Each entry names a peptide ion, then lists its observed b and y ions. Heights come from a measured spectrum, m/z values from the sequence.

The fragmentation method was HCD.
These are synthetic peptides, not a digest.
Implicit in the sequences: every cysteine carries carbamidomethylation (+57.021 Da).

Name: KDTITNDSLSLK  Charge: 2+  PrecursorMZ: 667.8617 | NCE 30
147.1128,"590" y1
244.1292,"588" b2
260.1969,"269" y2
347.2289,"292" y3
438.2089,"87" b8++
458.2609,"70" b4
547.3450,"301" y5
662.3719,"94" y6
776.4149,"337" y7
788.3785,"114" b7
875.4105,"881" b8
877.4625,"1000" y8
988.4946,"84" b9
990.5466,"295" y9
1075.5266,"263" b10
1091.5942,"712" y10
1188.6107,"253" b11
1206.6212,"926" y11

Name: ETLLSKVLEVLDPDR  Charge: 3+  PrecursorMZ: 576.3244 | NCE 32
175.1190,"132" y1
194.1030,"37" y3++
231.0975,"67" b2
251.6164,"12" y4++
290.1459,"13" y2
308.1585,"64" y5++
344.1816,"35" b3
357.6927,"9" y6++
387.1987,"1000" y3
422.2140,"3" y7++
457.2657,"9" b4
502.2256,"353" y4
507.2975,"8" b9++
544.2977,"8" b5
592.3377,"44" y10++
615.3097,"374" y5
635.8537,"132" y11++
672.3926,"8" b6
692.3958,"92" y12++
714.3781,"189" y6
748.9377,"101" y13++
771.4611,"35" b7
799.4616,"15" y14++
843.4207,"148" y7
956.5048,"133" y8
1013.5878,"44" b9
1055.5731,"69" y9
1112.6561,"17" b10
1183.6681,"4" y10
1270.7002,"11" y11

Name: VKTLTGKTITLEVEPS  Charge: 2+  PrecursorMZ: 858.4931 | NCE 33
106.0499,"85" y1
203.1026,"1000" y2
228.1707,"108" b2
329.2183,"43" b3
332.1452,"23" y3
442.3024,"28" b4
522.3266,"16" b10++
543.3501,"31" b5
578.8687,"17" b11++
600.3715,"16" b6
643.3900,"72" b12++
692.9241,"28" b13++
728.4665,"45" b7
757.4454,"10" b14++
829.5142,"24" b8
942.5983,"50" b9
1043.6459,"38" b10
1156.7300,"52" b11
1285.7726,"74" b12
1384.8409,"48" b13
1513.8835,"92" b14

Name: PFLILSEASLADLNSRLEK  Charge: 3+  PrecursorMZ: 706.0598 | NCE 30
147.1128,"126" y1
245.1284,"953" b2
358.2125,"872" b3
430.2534,"52" y7++
471.2966,"288" b4
487.7669,"27" y8++
523.2855,"63" y9++
579.8275,"41" y10++
584.3807,"107" b5
623.3435,"61" y11++
632.3726,"37" y5
658.8621,"161" y12++
671.4127,"30" b6
723.3834,"173" y13++
746.4155,"131" y6
766.8994,"684" y14++
800.4553,"28" b7
823.4414,"1000" y15++
859.4996,"122" y7
871.4924,"93" b8
879.9835,"766" y16++
921.0120,"53" b17++
936.5255,"923" y17++
958.5244,"71" b9
974.5266,"166" y8
985.5333,"35" b18++
1010.0597,"312" y18++
1045.5636,"178" y9
1158.6477,"62" y10
1245.6797,"66" y11
1257.6725,"35" b12
1532.7915,"29" y14

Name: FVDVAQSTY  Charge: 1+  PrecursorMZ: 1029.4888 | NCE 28
182.0812,"86" y1
247.1441,"191" b2
283.1288,"117" y2
362.1711,"1000" b3
370.1609,"214" y3
461.2395,"491" b4
498.2195,"255" y4
532.2766,"539" b5
569.2566,"135" y5
660.3351,"327" b6
668.3250,"35" y6
747.3672,"188" b7
783.3519,"16" y7
848.4149,"36" b8

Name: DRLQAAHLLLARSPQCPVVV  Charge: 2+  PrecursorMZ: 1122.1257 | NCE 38
217.1547,"123" y2
272.1353,"301" b2
385.2194,"157" b3
413.2758,"159" y4
513.2780,"119" b4
566.3353,"246" b10++
573.3065,"131" y5
584.3151,"108" b5
601.8538,"103" b11++
655.3522,"231" b6
679.9044,"227" b12++
723.4204,"39" b13++
771.9468,"55" b14++
792.4111,"206" b7
798.4178,"73" y7
835.9761,"222" b15++
885.4499,"80" y8
905.4952,"167" b8
915.9914,"60" b16++
1014.0520,"88" b18++
1018.5792,"165" b9
1041.5510,"116" y9
1063.5862,"103" b19++
1064.6122,"1000" y19++
1112.5881,"129" y10
1131.6633,"155" b10
1202.7004,"106" b11
1225.6721,"138" y11
1338.7562,"151" y12
1451.8403,"98" y13

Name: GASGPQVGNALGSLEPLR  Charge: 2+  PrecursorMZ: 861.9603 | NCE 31
129.0659,"22" b2
175.1190,"61" y1
216.0979,"7" b3
273.1194,"19" b4
288.2030,"9" y2
370.1721,"72" b5
385.2558,"286" y3
498.2307,"44" b6
514.2984,"81" y4
597.2991,"79" b7
627.3824,"43" y5
654.3206,"10" b8
714.4145,"63" y6
725.9042,"138" y14++
754.4150,"38" y15++
768.3635,"7" b9
771.4359,"322" y7
797.9310,"5" y16++
833.4496,"6" y17++
839.4006,"16" b10
884.5200,"214" y8
952.4847,"11" b11
955.5571,"165" y9
1069.6000,"135" y10
1126.6215,"1000" y11
1225.6899,"287" y12
1338.6648,"5" b15
1353.7485,"46" y13
1450.8013,"53" y14
1507.8228,"11" y15
1594.8547,"5" y16

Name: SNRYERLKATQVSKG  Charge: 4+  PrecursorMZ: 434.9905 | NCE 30
195.6210,"99" y4++
204.1343,"360" y2
291.1663,"857" y3
358.1833,"97" b3
373.5403,"258" b9+++
390.2347,"1000" y4
403.6988,"159" b6++
407.2229,"358" b10+++
449.9091,"255" b11+++
460.2408,"241" b7++
482.9319,"130" b12+++
511.9426,"157" b13+++
518.2933,"286" y5
524.2883,"648" b8++
559.8069,"506" b9++
610.3307,"242" b10++
619.3409,"288" y6
674.3600,"641" b11++

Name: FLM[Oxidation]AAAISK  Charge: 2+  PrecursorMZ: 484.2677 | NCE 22
147.1128,"57" y1
234.1448,"121" y2
261.1598,"455" b2
347.2289,"24" y3
354.1915,"208" y7++
408.1952,"197" b3
410.7335,"319" y8++
418.2660,"52" y4
489.3031,"113" y5
550.2694,"28" b5
560.3402,"389" y6
707.3756,"1000" y7
734.3906,"38" b7
820.4597,"59" y8

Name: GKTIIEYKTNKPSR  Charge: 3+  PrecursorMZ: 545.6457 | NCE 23
175.1190,"17" y1
186.1237,"340" b2
287.1714,"51" b3
301.1745,"12" y5++
351.6983,"37" y6++
359.2037,"52" y3
400.2554,"52" b4
415.7458,"12" y7++
487.2987,"10" y4
497.2774,"119" y8++
513.3395,"20" b5
561.7988,"136" y9++
601.3416,"20" y5
618.3408,"330" y10++
638.8666,"34" b11++
642.3821,"22" b6
674.8828,"282" y11++
702.3893,"50" y6
725.4066,"1000" y12++
805.4454,"10" b7
993.5476,"10" y8